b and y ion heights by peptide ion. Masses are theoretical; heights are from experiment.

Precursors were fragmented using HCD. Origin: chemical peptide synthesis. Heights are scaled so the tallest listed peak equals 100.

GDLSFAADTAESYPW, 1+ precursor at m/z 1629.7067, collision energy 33
mz:205.10 intensity:12 ann:y(1)
mz:286.14 intensity:11 ann:b(3)
mz:302.15 intensity:100 ann:y(2)
mz:373.17 intensity:16 ann:b(4)
mz:465.21 intensity:16 ann:y(3)
mz:520.24 intensity:9 ann:b(5)
mz:591.28 intensity:28 ann:b(6)
mz:662.31 intensity:16 ann:b(7)
mz:777.34 intensity:7 ann:b(8)
mz:878.39 intensity:16 ann:b(9)

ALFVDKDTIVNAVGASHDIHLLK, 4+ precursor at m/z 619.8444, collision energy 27
mz:147.11 intensity:10 ann:y(1)
mz:185.13 intensity:27 ann:b(2)
mz:260.20 intensity:5 ann:y(2)
mz:332.20 intensity:8 ann:b(3)
mz:431.27 intensity:3 ann:b(4)
mz:481.77 intensity:5 ann:y(8)++
mz:491.94 intensity:4 ann:y(14)+++
mz:545.80 intensity:35 ann:y(10)++
mz:595.34 intensity:36 ann:y(11)++
mz:630.86 intensity:23 ann:y(12)++
mz:644.35 intensity:9 ann:b(12)++
mz:644.36 intensity:9 ann:y(18)+++
mz:682.70 intensity:10 ann:y(19)+++
mz:687.88 intensity:72 ann:y(13)++
mz:715.73 intensity:28 ann:y(20)+++
mz:737.41 intensity:36 ann:y(14)++
mz:764.75 intensity:100 ann:y(21)+++
mz:802.44 intensity:6 ann:y(22)+++
mz:844.48 intensity:5 ann:y(16)++
mz:890.46 intensity:19 ann:b(8)
mz:901.99 intensity:8 ann:y(17)++
mz:1003.55 intensity:24 ann:b(9)
mz:1090.60 intensity:13 ann:y(10)

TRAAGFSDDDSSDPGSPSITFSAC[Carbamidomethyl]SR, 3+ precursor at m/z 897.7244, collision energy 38
mz:175.12 intensity:51 ann:y(1)
mz:258.16 intensity:7 ann:b(2)
mz:262.15 intensity:9 ann:y(2)
mz:400.23 intensity:15 ann:b(4)
mz:422.18 intensity:7 ann:y(3)
mz:457.25 intensity:11 ann:b(5)
mz:493.22 intensity:12 ann:y(4)
mz:580.25 intensity:46 ann:y(5)
mz:604.32 intensity:20 ann:b(6)
mz:727.32 intensity:48 ann:y(6)
mz:806.38 intensity:29 ann:b(8)
mz:828.37 intensity:92 ann:y(7)
mz:828.37 intensity:92 ann:y(16)++
mz:921.41 intensity:31 ann:b(9)
mz:941.45 intensity:31 ann:y(8)
mz:1028.48 intensity:42 ann:y(9)
mz:1036.43 intensity:42 ann:b(10)
mz:1125.54 intensity:100 ann:y(10)
mz:1269.59 intensity:14 ann:y(12)
mz:1325.52 intensity:71 ann:b(13)
mz:1366.64 intensity:16 ann:y(13)

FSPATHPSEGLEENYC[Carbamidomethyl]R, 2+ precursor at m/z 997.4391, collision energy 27
mz:175.12 intensity:2 ann:y(1)
mz:332.16 intensity:1 ann:b(3)
mz:335.15 intensity:1 ann:y(2)
mz:403.20 intensity:3 ann:b(4)
mz:498.21 intensity:2 ann:y(3)
mz:504.25 intensity:4 ann:b(5)
mz:612.26 intensity:7 ann:y(4)
mz:641.30 intensity:37 ann:b(6)
mz:677.29 intensity:6 ann:y(11)++
mz:738.36 intensity:1 ann:b(7)
mz:741.30 intensity:5 ann:y(5)
mz:745.82 intensity:19 ann:y(12)++
mz:796.34 intensity:8 ann:y(13)++
mz:825.39 intensity:2 ann:b(8)
mz:870.34 intensity:4 ann:y(6)
mz:880.39 intensity:81 ann:y(15)++
mz:923.90 intensity:9 ann:y(16)++
mz:954.43 intensity:5 ann:b(9)
mz:983.43 intensity:2 ann:y(7)
mz:1011.45 intensity:1 ann:b(10)
mz:1040.45 intensity:11 ann:y(8)
mz:1124.54 intensity:1 ann:b(11)
mz:1169.49 intensity:2 ann:y(9)
mz:1253.58 intensity:3 ann:b(12)
mz:1256.52 intensity:7 ann:y(10)
mz:1353.57 intensity:100 ann:y(11)
mz:1382.62 intensity:2 ann:b(13)
mz:1490.63 intensity:14 ann:y(12)
mz:1496.67 intensity:1 ann:b(14)
mz:1591.68 intensity:3 ann:y(13)
mz:1662.72 intensity:2 ann:y(14)

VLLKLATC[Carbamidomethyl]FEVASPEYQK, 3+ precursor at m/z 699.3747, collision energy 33
mz:147.11 intensity:19 ann:y(1)
mz:213.16 intensity:42 ann:b(2)
mz:275.17 intensity:13 ann:y(2)
mz:326.24 intensity:4 ann:b(3)
mz:332.67 intensity:16 ann:y(5)++
mz:376.18 intensity:4 ann:y(6)++
mz:438.23 intensity:36 ann:y(3)
mz:450.27 intensity:8 ann:b(8)++
mz:567.28 intensity:11 ann:y(4)
mz:567.42 intensity:7 ann:b(5)
mz:588.33 intensity:10 ann:b(10)++
mz:638.46 intensity:14 ann:b(6)
mz:664.33 intensity:98 ann:y(5)
mz:739.51 intensity:11 ann:b(7)
mz:751.36 intensity:74 ann:y(6)
mz:822.40 intensity:100 ann:y(7)
mz:899.54 intensity:45 ann:b(8)
mz:921.47 intensity:50 ann:y(8)
mz:942.48 intensity:4 ann:y(16)++
mz:1046.61 intensity:13 ann:b(9)
mz:1050.51 intensity:18 ann:y(9)
mz:1175.65 intensity:38 ann:b(10)
mz:1197.58 intensity:3 ann:y(10)

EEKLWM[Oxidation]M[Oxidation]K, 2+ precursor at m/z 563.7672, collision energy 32
mz:147.11 intensity:26 ann:y(1)
mz:259.09 intensity:15 ann:b(2)
mz:294.15 intensity:43 ann:y(2)
mz:370.68 intensity:1 ann:y(5)++
mz:387.19 intensity:10 ann:b(3)
mz:434.72 intensity:63 ann:y(6)++
mz:441.18 intensity:48 ann:y(3)
mz:500.27 intensity:46 ann:b(4)
mz:627.26 intensity:100 ann:y(4)
mz:686.35 intensity:8 ann:b(5)
mz:740.35 intensity:63 ann:y(5)
mz:833.39 intensity:3 ann:b(6)
mz:868.44 intensity:24 ann:y(6)
mz:980.42 intensity:4 ann:b(7)
mz:997.48 intensity:1 ann:y(7)

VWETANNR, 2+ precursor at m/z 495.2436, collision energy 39
mz:175.12 intensity:100 ann:y(1)
mz:286.15 intensity:10 ann:b(2)
mz:289.16 intensity:2 ann:y(2)
mz:403.20 intensity:7 ann:y(3)
mz:474.24 intensity:12 ann:y(4)
mz:516.25 intensity:1 ann:b(4)
mz:575.29 intensity:37 ann:y(5)
mz:704.33 intensity:56 ann:y(6)
mz:890.41 intensity:10 ann:y(7)

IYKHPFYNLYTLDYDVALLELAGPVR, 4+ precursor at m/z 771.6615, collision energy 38
mz:175.12 intensity:53 ann:y(1)
mz:277.15 intensity:14 ann:b(2)
mz:371.24 intensity:21 ann:y(3)
mz:428.26 intensity:100 ann:y(4)
mz:499.30 intensity:68 ann:y(5)
mz:542.31 intensity:11 ann:b(4)
mz:612.38 intensity:48 ann:y(6)
mz:741.43 intensity:56 ann:y(7)
mz:777.41 intensity:8 ann:b(12)++
mz:834.92 intensity:23 ann:b(13)++
mz:854.51 intensity:26 ann:y(8)
mz:916.46 intensity:8 ann:b(14)++
mz:967.59 intensity:18 ann:y(9)
mz:973.97 intensity:21 ann:b(15)++
mz:1023.50 intensity:10 ann:b(16)++
mz:1038.63 intensity:9 ann:y(10)
mz:1176.62 intensity:10 ann:b(9)

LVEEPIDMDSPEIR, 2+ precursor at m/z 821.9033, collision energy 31
mz:175.12 intensity:31 ann:y(1)
mz:213.16 intensity:37 ann:b(2)
mz:288.20 intensity:8 ann:y(2)
mz:342.20 intensity:15 ann:b(3)
mz:514.30 intensity:11 ann:y(4)
mz:586.78 intensity:28 ann:y(10)++
mz:601.33 intensity:38 ann:y(5)
mz:716.36 intensity:16 ann:y(6)
mz:847.40 intensity:22 ann:y(7)
mz:962.42 intensity:35 ann:y(8)
mz:1075.51 intensity:20 ann:y(9)
mz:1172.56 intensity:100 ann:y(10)
mz:1301.60 intensity:15 ann:y(11)
mz:1430.65 intensity:17 ann:y(12)

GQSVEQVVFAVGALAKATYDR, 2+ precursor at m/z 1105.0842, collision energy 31
mz:175.12 intensity:34 ann:y(1)
mz:273.12 intensity:9 ann:b(3)
mz:554.26 intensity:19 ann:y(4)
mz:625.29 intensity:24 ann:y(5)
mz:728.36 intensity:25 ann:b(7)
mz:753.39 intensity:19 ann:y(6)
mz:824.43 intensity:26 ann:y(7)
mz:827.43 intensity:10 ann:b(8)
mz:919.49 intensity:19 ann:y(17)++
mz:937.51 intensity:11 ann:y(8)
mz:974.49 intensity:8 ann:b(9)
mz:1008.55 intensity:10 ann:y(9)
mz:1012.54 intensity:11 ann:y(19)++
mz:1045.53 intensity:9 ann:b(10)
mz:1065.57 intensity:100 ann:y(10)
mz:1164.64 intensity:45 ann:y(11)
mz:1235.67 intensity:42 ann:y(12)
mz:1382.74 intensity:74 ann:y(13)
mz:1481.81 intensity:64 ann:y(14)
mz:1580.88 intensity:10 ann:y(15)

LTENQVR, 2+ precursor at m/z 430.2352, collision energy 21
mz:175.12 intensity:10 ann:y(1)
mz:215.14 intensity:52 ann:b(2)
mz:274.19 intensity:7 ann:y(2)
mz:344.18 intensity:4 ann:b(3)
mz:373.69 intensity:13 ann:y(6)++
mz:402.25 intensity:8 ann:y(3)
mz:516.29 intensity:23 ann:y(4)
mz:645.33 intensity:100 ann:y(5)
mz:746.38 intensity:51 ann:y(6)

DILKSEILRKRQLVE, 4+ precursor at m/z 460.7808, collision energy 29
mz:148.06 intensity:23 ann:y(1)
mz:229.12 intensity:13 ann:b(2)
mz:247.13 intensity:1 ann:y(2)
mz:342.20 intensity:1 ann:b(3)
mz:385.58 intensity:2 ann:y(9)+++
mz:451.62 intensity:1 ann:b(11)+++
mz:456.77 intensity:5 ann:b(8)++
mz:457.61 intensity:2 ann:y(11)+++
mz:464.79 intensity:1 ann:y(7)++
mz:494.30 intensity:3 ann:b(12)+++
mz:500.31 intensity:18 ann:y(12)+++
mz:521.33 intensity:6 ann:y(8)++
mz:532.00 intensity:24 ann:b(13)+++
mz:538.00 intensity:100 ann:y(13)+++
mz:565.02 intensity:38 ann:b(14)+++
mz:575.70 intensity:4 ann:y(14)+++
mz:577.87 intensity:6 ann:y(9)++
mz:598.87 intensity:2 ann:b(10)++
mz:642.39 intensity:4 ann:y(10)++
mz:676.92 intensity:8 ann:b(11)++
mz:685.91 intensity:74 ann:y(11)++
mz:740.95 intensity:1 ann:b(12)++
mz:749.96 intensity:14 ann:y(12)++
mz:797.49 intensity:1 ann:b(13)++
mz:806.50 intensity:1 ann:y(13)++

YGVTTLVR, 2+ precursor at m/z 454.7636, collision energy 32
mz:175.12 intensity:19 ann:y(1)
mz:221.09 intensity:46 ann:b(2)
mz:274.19 intensity:6 ann:y(2)
mz:320.16 intensity:4 ann:b(3)
mz:387.27 intensity:9 ann:y(3)
mz:488.32 intensity:30 ann:y(4)
mz:589.37 intensity:100 ann:y(5)
mz:688.44 intensity:32 ann:y(6)
mz:745.46 intensity:88 ann:y(7)